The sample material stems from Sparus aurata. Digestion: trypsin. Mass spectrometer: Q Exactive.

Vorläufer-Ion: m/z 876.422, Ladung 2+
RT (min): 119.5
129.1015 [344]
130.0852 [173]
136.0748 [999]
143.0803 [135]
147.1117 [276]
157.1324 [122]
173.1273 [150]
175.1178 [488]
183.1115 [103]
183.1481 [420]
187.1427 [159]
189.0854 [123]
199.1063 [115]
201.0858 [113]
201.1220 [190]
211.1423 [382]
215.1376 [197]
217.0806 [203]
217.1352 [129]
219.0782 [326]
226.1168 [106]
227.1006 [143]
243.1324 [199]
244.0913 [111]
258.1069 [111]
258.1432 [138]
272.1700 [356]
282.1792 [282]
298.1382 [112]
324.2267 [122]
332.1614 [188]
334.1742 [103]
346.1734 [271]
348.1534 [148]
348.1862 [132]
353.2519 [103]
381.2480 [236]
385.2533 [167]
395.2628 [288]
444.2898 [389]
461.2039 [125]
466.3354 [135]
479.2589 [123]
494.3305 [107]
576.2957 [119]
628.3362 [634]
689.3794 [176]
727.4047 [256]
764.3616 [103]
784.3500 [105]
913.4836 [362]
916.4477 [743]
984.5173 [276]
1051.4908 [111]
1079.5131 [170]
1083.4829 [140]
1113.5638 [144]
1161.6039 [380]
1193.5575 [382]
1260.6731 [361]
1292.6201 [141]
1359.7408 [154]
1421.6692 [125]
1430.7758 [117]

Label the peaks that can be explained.
175.1178,y1 +R
628.3362,y6
727.4047,y7 +V
913.4836,y8 +W
984.5173,y9 +A
1113.5638,y10 +E
201.0858,b2 +AE
348.1534,b3 +F
298.1382,int PEA
136.0748,imm(Y)

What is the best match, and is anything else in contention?
AEFYQEAWVPEAVGR - very high

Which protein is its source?
SWI/SNF related BAF chromatin remodeling complex subunit D2 (SMARCD2, A0A671UHL1), residues 467 to 481.